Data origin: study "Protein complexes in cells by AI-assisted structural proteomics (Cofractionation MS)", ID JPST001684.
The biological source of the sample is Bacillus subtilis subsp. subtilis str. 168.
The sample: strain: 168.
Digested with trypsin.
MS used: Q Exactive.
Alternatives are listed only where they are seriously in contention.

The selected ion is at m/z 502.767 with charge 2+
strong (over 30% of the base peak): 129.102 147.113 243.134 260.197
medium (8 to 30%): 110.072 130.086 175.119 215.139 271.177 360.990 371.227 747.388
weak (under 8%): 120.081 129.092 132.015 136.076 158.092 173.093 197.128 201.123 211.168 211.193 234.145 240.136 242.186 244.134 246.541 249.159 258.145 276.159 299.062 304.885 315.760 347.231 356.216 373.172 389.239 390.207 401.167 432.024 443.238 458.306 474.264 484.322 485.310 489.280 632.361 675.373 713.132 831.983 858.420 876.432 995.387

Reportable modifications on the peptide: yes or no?
Yes, record deamidation on N3.

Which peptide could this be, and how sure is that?
1. KEN[+0.9840]GIDLSK	secure

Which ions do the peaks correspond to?
y1-H2O	129.102
y1-NH3	130.086
y1	147.113
y2	234.145
b2-H2O	240.136
b2	258.145
y3	347.231
b3	373.172
N[+0.9840]GID internal	401.167
y6	632.361
y7	747.388
b8	858.420
y8	876.432

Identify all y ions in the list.
y1, y2, y3, y6, y7 and y8.

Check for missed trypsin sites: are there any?
Uncut after K1; total 1.

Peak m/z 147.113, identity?
The identity of the m/z 147.113 peak is y1: the last residue (K), charge 1+.